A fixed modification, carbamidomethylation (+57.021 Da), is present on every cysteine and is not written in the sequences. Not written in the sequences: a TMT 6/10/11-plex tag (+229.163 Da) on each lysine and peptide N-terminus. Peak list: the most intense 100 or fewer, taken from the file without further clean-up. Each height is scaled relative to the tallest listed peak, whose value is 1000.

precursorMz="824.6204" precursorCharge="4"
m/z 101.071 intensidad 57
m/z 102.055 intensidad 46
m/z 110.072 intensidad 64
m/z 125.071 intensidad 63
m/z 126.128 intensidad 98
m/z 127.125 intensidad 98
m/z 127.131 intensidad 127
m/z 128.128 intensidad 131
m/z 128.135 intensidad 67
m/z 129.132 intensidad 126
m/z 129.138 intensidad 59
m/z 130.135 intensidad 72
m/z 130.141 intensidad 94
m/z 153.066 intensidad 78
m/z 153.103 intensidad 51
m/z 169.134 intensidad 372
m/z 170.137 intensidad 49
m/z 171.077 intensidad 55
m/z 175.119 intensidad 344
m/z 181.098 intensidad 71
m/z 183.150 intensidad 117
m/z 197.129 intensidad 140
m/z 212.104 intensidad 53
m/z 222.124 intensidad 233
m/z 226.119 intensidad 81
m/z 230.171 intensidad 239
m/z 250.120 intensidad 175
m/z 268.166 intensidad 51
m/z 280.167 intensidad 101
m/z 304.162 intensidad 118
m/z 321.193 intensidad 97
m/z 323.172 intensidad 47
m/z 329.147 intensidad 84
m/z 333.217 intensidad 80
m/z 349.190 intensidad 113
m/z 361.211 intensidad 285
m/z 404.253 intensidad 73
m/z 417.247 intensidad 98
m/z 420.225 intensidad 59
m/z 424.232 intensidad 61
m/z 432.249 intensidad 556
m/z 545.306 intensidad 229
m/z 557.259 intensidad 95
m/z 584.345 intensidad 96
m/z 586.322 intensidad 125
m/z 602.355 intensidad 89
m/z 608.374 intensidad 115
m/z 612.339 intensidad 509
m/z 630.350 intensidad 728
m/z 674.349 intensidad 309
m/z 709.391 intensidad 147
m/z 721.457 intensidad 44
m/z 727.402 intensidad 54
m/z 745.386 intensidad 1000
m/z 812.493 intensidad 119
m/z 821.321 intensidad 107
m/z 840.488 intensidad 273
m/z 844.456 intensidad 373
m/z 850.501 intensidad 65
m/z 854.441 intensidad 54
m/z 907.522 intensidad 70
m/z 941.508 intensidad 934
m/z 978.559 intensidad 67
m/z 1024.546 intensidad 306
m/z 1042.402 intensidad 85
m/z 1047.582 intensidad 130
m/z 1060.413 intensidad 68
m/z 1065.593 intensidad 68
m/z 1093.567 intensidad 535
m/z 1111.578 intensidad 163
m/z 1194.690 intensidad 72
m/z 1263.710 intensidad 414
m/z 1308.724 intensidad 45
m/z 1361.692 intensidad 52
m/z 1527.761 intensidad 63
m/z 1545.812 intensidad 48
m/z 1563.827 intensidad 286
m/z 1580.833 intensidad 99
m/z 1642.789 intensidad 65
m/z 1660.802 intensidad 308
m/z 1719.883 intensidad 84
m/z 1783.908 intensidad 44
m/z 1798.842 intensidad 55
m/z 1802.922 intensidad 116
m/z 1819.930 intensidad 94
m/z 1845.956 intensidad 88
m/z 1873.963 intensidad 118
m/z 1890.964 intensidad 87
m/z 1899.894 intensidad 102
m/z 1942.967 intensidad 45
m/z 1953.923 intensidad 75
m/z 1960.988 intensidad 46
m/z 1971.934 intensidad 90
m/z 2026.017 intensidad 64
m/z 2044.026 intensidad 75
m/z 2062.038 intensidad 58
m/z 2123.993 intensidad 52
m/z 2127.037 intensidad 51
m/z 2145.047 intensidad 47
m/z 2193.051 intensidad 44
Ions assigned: 101.071 immonium Q, 102.055 immonium E, 126.128 tag reporter, 127.125 tag reporter, 127.131 tag reporter, 128.128 tag reporter, 128.135 tag reporter, 129.132 tag reporter, 129.138 tag reporter, 130.135 tag reporter, 130.141 tag reporter, 169.134 int. PV-CO, 170.137 int. PV-CO+i, 175.119 y1, 197.129 int. PV, 230.171 tag ion, 268.166 int. PVA, 304.162 y2, 329.147 int. AEQ, 333.217 a1, 361.211 b1, 404.253 a2, 417.247 y3, 432.249 b2, 545.306 y4, 602.355 a4, 612.339 b4-H2O, 630.350 b4, 674.349 y5, 709.391 b5-H2O, 727.402 b5, 745.386 y6, 812.493 a6, 840.488 b6, 844.456 y7, 941.508 y8, 1024.546 y9-H3PO4, 1111.578 y10-H3PO4, 1194.690 b9, 1263.710 b10-H3PO4, 1361.692 b10, 1527.761 b12-H3PO4, 1642.789 b13-H3PO4
Proposed peptide: MAPTPIPTRS(ph)PS(ph)DSSTAST(ph)PVAEQIER
ID confidence: very low, 35%
Other possibilities: MAPTPIPTRS(ph)PSDSS(ph)TAST(ph)PVAEQIER, very low, 20%; MAPTPIPTRS(ph)PSDSST(ph)AST(ph)PVAEQIER, very low, 15%; MAPTPIPTRS(ph)PSDS(ph)STAST(ph)PVAEQIER, very low, 15%
Protein: Drebrin (DBN1, Q16643) | Location: 328-354 | Observed mass: 3294.452 Da

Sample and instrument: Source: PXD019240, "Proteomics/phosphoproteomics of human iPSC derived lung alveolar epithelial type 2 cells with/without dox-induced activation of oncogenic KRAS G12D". Origin (species): Homo sapiens. Recorded for this sample: strain: iPSC line with NKX2-1 GFP and SFTPC tdTomato reporters; material: iPSC-derived alveolar epithelial type 2 cells; genotype: doxycycline-inducible KRAS G12D in AAVS1; extract: phosphopeptide enrichment; tmt mix: doxycycline vs vehicle. The enzyme used for digestion was trypsin. Note that the instrument was Q Exactive HF-X. Fragment peaks have been charge-reduced to 1+ wherever their charge could be determined.